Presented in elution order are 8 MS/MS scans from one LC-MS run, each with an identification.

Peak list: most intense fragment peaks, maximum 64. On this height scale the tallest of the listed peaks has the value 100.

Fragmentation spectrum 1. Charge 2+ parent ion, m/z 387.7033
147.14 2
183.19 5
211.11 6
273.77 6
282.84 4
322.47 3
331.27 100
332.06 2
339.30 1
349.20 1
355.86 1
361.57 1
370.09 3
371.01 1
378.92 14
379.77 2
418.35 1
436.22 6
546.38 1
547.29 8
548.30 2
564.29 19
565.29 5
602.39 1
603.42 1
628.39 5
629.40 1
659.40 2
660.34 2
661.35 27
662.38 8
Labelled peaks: 147.14 = y(1) | 183.19 = a(2) | 211.11 = b(2) | 273.77 = y(5)-H2O++ | 282.84 = y(5)++ | 331.27 = y(6)++ | 349.20 = y(3) | 378.92 = prec-H2O++ | 436.22 = y(4) | 547.29 = y(5)-NH3 | 548.30 = y(5)-NH3 isotope | 564.29 = y(5) | 565.29 = y(5) isotope | 628.39 = b(6) | 629.40 = b(6) isotope | 661.35 = y(6) | 662.38 = y(6) isotope
Assignment: LPQSSDK (secure, 99%)
Theoretical neutral mass: 773.3919 Da

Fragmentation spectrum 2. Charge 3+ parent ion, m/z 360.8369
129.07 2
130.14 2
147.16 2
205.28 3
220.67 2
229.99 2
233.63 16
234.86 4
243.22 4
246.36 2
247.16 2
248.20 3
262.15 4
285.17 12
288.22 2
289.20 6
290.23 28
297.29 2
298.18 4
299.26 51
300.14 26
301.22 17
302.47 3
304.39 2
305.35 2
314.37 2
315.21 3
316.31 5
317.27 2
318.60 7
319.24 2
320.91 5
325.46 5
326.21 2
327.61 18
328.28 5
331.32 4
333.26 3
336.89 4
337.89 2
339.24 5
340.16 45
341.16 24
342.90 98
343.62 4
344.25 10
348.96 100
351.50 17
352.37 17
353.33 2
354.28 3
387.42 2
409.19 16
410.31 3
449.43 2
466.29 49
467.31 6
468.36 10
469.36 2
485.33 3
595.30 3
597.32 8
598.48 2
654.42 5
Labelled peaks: 147.16 = y(1) | 233.63 = y(4)++ | 262.15 = y(2) | 298.18 = y(5)++ | 299.26 = b(5)-H2O++ | 327.61 = b(6)-H2O++ | 340.16 = b(3)-NH3 | 409.19 = y(3) | 466.29 = y(4) | 467.31 = y(4) isotope | 595.30 = y(5)
Assignment: EAREEGFDK (secure, 99%)
Theoretical neutral mass: 1079.4884 Da

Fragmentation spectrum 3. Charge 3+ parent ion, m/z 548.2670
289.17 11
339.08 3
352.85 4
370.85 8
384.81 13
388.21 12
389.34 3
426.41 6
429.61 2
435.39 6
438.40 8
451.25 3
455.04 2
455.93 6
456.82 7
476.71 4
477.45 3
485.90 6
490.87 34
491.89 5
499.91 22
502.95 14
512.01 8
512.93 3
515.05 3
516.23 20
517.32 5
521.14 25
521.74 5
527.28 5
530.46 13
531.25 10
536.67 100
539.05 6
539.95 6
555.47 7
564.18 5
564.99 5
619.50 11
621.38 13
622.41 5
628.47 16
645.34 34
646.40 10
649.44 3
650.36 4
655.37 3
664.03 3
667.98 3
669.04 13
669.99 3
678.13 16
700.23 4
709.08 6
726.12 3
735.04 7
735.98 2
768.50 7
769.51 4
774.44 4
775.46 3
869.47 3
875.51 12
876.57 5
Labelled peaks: 289.17 = y(2) | 384.81 = b(7)++ | 388.21 = y(3) | 389.34 = y(3) isotope | 438.40 = y(7)++ | 451.25 = b(4) | 490.87 = b(9)-H2O++ | 499.91 = b(9)++ | 502.95 = y(8)-H2O++ | 512.01 = y(8)++ | 516.23 = y(4) | 517.32 = y(4) isotope | 619.50 = b(11)-H2O++ | 621.38 = b(6) | 622.41 = b(6) isotope | 628.47 = b(11)++ | 645.34 = y(5) | 646.40 = y(5) isotope | 669.04 = b(12)-H2O++ | 678.13 = b(12)++ | 768.50 = b(7) | 769.51 = b(7) isotope | 774.44 = y(6) | 775.46 = y(6) isotope | 869.47 = b(8) | 875.51 = y(7) | 876.57 = y(7) isotope
Assignment: AHELGLM(ox)TEEQVNR (secure, 99%)
Theoretical neutral mass: 1641.7781 Da

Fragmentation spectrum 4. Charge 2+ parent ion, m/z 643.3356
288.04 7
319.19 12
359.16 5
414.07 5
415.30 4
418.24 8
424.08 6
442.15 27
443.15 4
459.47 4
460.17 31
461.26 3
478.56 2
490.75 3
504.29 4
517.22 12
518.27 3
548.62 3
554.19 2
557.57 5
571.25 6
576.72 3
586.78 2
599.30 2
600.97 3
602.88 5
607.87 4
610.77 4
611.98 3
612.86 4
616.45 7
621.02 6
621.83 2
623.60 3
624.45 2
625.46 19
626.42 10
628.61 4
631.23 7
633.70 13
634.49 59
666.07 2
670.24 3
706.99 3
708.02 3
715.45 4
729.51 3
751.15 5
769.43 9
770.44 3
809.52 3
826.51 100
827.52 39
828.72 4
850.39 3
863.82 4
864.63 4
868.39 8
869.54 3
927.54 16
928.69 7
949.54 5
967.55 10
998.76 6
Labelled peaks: 288.04 = b(3) | 319.19 = y(3) | 359.16 = b(4) | 418.24 = y(4) | 442.15 = b(5)-H2O | 460.17 = b(5) | 461.26 = b(5) isotope | 517.22 = y(5) | 518.27 = y(5) isotope | 599.30 = y(6)-NH3 | 616.45 = y(6) | 634.49 = prec-H2O++ | 670.24 = b(7) | 729.51 = y(7) | 769.43 = b(8) | 770.44 = b(8) isotope | 809.52 = y(8)-NH3 | 826.51 = y(8) | 827.52 = y(8) isotope | 850.39 = b(9)-H2O | 868.39 = b(9) | 869.54 = b(9) isotope | 927.54 = y(9) | 928.69 = y(9) isotope | 949.54 = b(10)-H2O | 967.55 = b(10)
Assignment: DGDATPIVVVDGK (secure, 99%)
Theoretical neutral mass: 1284.6561 Da

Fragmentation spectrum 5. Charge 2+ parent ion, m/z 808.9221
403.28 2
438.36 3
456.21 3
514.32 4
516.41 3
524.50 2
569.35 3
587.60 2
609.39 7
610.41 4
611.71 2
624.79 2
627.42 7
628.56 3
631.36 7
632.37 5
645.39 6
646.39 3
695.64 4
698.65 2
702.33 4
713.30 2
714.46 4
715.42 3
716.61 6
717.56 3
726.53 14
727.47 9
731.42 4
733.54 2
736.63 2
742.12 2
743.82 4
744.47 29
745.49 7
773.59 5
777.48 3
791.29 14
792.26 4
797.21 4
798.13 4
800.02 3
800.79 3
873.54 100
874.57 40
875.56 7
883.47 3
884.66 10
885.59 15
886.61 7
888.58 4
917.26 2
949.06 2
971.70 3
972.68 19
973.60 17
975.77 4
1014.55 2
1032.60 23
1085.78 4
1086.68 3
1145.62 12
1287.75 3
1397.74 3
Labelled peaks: 514.32 = b(5)-H2O | 627.42 = b(6)-H2O | 628.56 = b(6)-H2O isotope | 645.39 = b(6) | 646.39 = b(6) isotope | 726.53 = b(7)-H2O | 744.47 = b(7) | 745.49 = b(7) isotope | 873.54 = y(8) | 874.57 = y(8) isotope | 972.68 = y(9) | 1085.78 = y(10) | 1287.75 = y(12)
Assignment: EISDSLVPTEQSAIK (probable, 90%)
Theoretical neutral mass: 1615.8305 Da

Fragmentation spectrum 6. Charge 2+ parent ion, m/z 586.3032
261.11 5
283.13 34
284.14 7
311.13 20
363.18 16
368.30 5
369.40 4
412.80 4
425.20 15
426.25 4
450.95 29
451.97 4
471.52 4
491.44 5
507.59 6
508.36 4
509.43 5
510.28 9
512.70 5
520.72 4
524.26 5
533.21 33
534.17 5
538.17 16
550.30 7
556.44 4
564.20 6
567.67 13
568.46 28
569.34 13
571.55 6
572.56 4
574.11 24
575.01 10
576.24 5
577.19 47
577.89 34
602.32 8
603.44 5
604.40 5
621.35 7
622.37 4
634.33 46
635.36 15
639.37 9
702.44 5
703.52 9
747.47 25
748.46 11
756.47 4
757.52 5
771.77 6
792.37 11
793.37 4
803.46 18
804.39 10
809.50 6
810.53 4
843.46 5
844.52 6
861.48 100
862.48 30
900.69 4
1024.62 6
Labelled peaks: 283.13 = a(2) | 311.13 = b(2) | 363.18 = y(3) | 425.20 = b(3) | 426.25 = b(3) isotope | 510.28 = a(4) | 533.21 = y(5) | 534.17 = y(5) isotope | 538.17 = b(4) | 577.19 = prec-H2O++ | 621.35 = b(5)-H2O | 634.33 = y(6) | 635.36 = y(6) isotope | 639.37 = b(5) | 747.47 = y(7) | 748.46 = y(7) isotope | 792.37 = b(7)-NH3 | 793.37 = b(7)-NH3 isotope | 809.50 = b(7) | 843.46 = y(8)-H2O | 844.52 = y(8)-NH3 | 861.48 = y(8) | 862.48 = y(8) isotope | 1024.62 = y(9)
Assignment: FYNLTGISEK (secure, 99%)
Theoretical neutral mass: 1170.5921 Da

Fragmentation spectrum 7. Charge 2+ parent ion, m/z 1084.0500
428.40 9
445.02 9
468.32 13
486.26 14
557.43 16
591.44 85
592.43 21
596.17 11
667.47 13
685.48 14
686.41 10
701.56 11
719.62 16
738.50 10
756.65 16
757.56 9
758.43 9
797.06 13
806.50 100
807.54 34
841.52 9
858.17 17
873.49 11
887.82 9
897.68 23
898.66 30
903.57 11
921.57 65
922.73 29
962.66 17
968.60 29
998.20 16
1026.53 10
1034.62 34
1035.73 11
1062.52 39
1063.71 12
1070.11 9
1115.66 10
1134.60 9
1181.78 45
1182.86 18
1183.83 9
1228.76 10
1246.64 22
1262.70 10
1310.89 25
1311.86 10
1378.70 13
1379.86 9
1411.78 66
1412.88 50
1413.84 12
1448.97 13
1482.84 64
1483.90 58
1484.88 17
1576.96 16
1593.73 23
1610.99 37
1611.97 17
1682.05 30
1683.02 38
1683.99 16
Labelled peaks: 468.32 = b(5)-H2O | 486.26 = b(5) | 557.43 = b(6) | 591.44 = y(5) | 592.43 = y(5) isotope | 667.47 = b(7)-H2O | 685.48 = b(7) | 701.56 = y(6)-H2O | 719.62 = y(6) | 738.50 = b(8)-H2O | 806.50 = y(7) | 807.54 = y(7) isotope | 841.52 = y(15)++ | 903.57 = y(8)-H2O | 921.57 = y(8) | 922.73 = y(8) isotope | 962.66 = y(17)++ | 968.60 = b(10)-H2O | 998.20 = y(18)++ | 1034.62 = y(9) | 1035.73 = y(9) isotope | 1115.66 = b(11)-H2O | 1181.78 = y(10) | 1182.86 = y(10) isotope | 1228.76 = b(12)-H2O | 1246.64 = b(12) | 1310.89 = y(11) | 1311.86 = y(11) isotope | 1411.78 = y(12) | 1412.88 = y(12) isotope | 1482.84 = y(13) | 1483.90 = y(13) isotope | 1576.96 = b(15) | 1610.99 = y(14) | 1611.97 = y(14) isotope | 1682.05 = y(15) | 1683.02 = y(15) isotope
Assignment: TAAEIAQATEFIDSKPEAFK (secure, 99%)
Theoretical neutral mass: 2166.0845 Da

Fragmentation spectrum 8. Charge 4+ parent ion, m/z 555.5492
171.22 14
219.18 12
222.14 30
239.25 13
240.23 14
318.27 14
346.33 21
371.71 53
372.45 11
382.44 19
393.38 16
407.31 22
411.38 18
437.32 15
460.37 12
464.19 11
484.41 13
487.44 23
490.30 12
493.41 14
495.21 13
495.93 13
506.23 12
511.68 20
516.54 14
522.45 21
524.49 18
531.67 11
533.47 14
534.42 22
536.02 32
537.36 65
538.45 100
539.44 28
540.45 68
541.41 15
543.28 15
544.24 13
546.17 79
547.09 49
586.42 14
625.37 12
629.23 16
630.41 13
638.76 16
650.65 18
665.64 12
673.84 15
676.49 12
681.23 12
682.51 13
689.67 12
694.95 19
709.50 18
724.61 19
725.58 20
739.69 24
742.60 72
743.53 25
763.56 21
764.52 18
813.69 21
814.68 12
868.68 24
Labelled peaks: 219.18 = b(2) | 318.27 = b(3) | 371.71 = y(7)++ | 495.21 = b(11)++ | 546.17 = y(5) | 709.50 = y(14)++ | 725.58 = y(7)-NH3 | 739.69 = b(16)++ | 742.60 = y(7) | 743.53 = y(7) isotope | 813.69 = y(8) | 814.68 = y(8) isotope
Assignment: AFVVGGTGLADAM(ox)SIAPVASQLK (probable, 90%)
Theoretical neutral mass: 2218.1668 Da

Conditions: Material from Clostridioides difficile 050-P50-2011 was analysed. Conditions of this sample: material: cells (cytoplasmic proteome); genotype: wild type; treatment: high iron; dose: 15 µM iron; time: exponential growth phase; medium: Clostridium difficile minimal medium (CDMM). Digested with trypsin. Recorded with CID fragmentation (instrument: LTQ Orbitrap Elite). Low-resolution MS/MS; allow 0.5 m/z on fragment masses.